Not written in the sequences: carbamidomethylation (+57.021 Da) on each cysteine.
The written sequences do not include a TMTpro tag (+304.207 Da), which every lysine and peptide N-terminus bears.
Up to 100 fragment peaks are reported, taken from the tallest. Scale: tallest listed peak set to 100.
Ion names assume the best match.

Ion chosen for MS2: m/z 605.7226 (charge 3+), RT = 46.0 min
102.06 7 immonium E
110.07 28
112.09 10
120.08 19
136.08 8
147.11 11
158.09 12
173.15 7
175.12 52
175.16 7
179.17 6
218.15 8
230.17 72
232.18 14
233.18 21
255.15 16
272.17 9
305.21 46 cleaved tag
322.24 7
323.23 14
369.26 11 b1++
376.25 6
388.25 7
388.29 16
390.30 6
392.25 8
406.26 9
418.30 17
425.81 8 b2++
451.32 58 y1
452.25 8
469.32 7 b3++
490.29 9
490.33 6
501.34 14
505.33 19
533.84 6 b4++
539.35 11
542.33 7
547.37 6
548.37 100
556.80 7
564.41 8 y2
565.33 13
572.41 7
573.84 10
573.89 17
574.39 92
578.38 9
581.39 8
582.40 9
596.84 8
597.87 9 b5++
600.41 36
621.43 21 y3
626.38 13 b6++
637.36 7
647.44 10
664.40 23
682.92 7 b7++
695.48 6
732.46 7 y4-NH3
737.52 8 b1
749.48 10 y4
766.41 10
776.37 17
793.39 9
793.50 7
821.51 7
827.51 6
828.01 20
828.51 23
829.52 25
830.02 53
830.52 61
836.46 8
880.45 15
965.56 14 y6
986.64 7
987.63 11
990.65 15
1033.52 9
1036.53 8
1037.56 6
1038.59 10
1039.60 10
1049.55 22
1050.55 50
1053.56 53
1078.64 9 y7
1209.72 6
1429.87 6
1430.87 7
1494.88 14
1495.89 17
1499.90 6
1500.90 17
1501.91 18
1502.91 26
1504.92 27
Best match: KLSEQGLK
How sure: probable
Formula: C63[13C]21H146N14[15N]6O22
Error: +0.7 ppm
Backbone bonds with an ion: 7 of 7
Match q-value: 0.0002
Measured neutral mass: 1814.146 Da

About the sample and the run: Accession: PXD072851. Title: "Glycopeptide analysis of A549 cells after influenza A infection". Sample details: organism: Homo sapiens; influenza A virus; strain: A549; material: cells; fraction: F14. The digesting enzyme was trypsin. Fragmented by HCD.